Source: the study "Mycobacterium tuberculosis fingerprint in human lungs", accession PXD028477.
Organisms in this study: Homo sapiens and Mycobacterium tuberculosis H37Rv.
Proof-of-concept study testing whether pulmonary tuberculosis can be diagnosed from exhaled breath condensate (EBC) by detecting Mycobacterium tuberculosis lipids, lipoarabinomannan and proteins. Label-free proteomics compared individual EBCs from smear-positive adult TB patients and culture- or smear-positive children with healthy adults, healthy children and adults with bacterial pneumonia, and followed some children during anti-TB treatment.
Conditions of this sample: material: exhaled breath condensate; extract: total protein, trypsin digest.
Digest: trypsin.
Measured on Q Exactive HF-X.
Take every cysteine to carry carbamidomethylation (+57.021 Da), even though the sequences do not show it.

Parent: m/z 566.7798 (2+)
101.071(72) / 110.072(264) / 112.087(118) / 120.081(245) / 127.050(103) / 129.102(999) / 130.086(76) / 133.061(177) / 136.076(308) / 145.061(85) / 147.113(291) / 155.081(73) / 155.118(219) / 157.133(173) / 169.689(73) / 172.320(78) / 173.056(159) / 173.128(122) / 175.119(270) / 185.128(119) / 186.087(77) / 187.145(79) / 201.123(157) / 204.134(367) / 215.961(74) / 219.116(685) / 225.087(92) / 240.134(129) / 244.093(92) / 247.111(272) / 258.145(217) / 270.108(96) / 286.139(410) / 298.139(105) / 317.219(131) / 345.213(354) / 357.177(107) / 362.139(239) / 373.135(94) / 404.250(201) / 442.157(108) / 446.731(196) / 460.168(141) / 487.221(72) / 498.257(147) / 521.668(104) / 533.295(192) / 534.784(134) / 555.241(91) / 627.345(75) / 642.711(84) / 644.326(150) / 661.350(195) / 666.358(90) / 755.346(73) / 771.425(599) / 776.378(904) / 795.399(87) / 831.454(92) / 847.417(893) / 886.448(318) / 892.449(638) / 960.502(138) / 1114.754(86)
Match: GDLADQESLGK (99%)
Chemical formula: C46H77N13O20
Calculated monoisotopic mass: 1131.5408 Da
Mass error: +3.8 ppm
Intensity explained: 43%
Cleavages seen: 9 of 10
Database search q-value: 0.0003
From protein: Transcriptional regulatory protein (Rv0818, O53830)
Species: Mycobacterium tuberculosis
Assigned peaks:
101.071(72) <immonium Q> / 110.072(264) <?> / 112.087(118) <?> / 120.081(245) <?> / 127.050(103) <?> / 129.102(999) <y1-H2O> / 130.086(76) <y1-NH3> / 133.061(177) <?> / 136.076(308) <?> / 145.061(85) <a2> / 147.113(291) <y1> / 155.081(73) <?> / 155.118(219) <?> / 157.133(173) <?> / 169.689(73) <?> / 172.320(78) <?> / 173.056(159) <b2> / 173.128(122) <?> / 175.119(270) <?> / 185.128(119) <?> / 186.087(77) <?> / 187.145(79) <?> / 201.123(157) <?> / 204.134(367) <y2> / 215.961(74) <?> / 219.116(685) <?> / 225.087(92) <?> / 240.134(129) <?> / 244.093(92) <?> / 247.111(272) <?> / 258.145(217) <a3> / 270.108(96) <?> / 286.139(410) <b3> / 298.139(105) <?> / 317.219(131) <y3> / 345.213(354) <?> / 357.177(107) <b4> / 362.139(239) <?> / 373.135(94) <internal DQE> / 404.250(201) <y4> / 442.157(108) <?> / 446.731(196) <?> / 460.168(141) <internal DQES> / 487.221(72) <?> / 498.257(147) <?> / 521.668(104) <?> / 533.295(192) <y5> / 534.784(134) <?> / 555.241(91) <?> / 627.345(75) <?> / 642.711(84) <?> / 644.326(150) <y6-NH3> / 661.350(195) <y6> / 666.358(90) <?> / 755.346(73) <?> / 771.425(599) <?> / 776.378(904) <y7> / 795.399(87) <?> / 831.454(92) <?> / 847.417(893) <y8> / 886.448(318) <?> / 892.449(638) <?> / 960.502(138) <y9> / 1114.754(86) <?>